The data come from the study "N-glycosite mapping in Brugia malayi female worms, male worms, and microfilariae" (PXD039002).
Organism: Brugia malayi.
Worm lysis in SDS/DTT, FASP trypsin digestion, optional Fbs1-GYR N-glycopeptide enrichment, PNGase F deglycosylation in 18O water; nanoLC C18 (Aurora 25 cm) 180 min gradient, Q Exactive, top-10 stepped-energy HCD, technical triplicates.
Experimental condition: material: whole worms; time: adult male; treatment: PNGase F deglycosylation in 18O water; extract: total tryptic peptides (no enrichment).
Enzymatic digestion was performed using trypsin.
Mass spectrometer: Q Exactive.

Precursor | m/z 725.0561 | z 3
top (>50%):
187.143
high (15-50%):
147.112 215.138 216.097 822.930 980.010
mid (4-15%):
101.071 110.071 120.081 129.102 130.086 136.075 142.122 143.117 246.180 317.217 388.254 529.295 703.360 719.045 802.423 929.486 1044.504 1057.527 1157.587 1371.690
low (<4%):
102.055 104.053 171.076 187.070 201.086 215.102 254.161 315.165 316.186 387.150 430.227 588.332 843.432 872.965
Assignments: 102.055 = imm. E, 129.102 = y(1)-H2O, 130.086 = y(1)-NH3, 136.075 = imm. Y, 147.112 = y(1), 187.070 = int. DA, 187.143 = a(2), 201.086 = int. AE, 215.102 = int. VD, 215.138 = b(2), 216.097 = int. TN, 246.180 = y(2), 254.161 = int. PR, 315.165 = int. TNV, 316.186 = b(3), 317.217 = y(3), 387.150 = int. DAEA, 388.254 = y(4), 430.227 = b(4), 529.295 = b(5), 588.332 = y(6), 703.360 = y(7), 719.045 = p-H2O+++, 802.423 = y(8), 822.930 = y(15)++, 929.486 = y(17)++, 980.010 = y(18)++
Interpretation: TITNVPRPESYLVDAEAAVK (prob. 99%)
Share of listed intensity explained: 83%
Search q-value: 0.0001
Precursor neutral mass: 2172.146 Da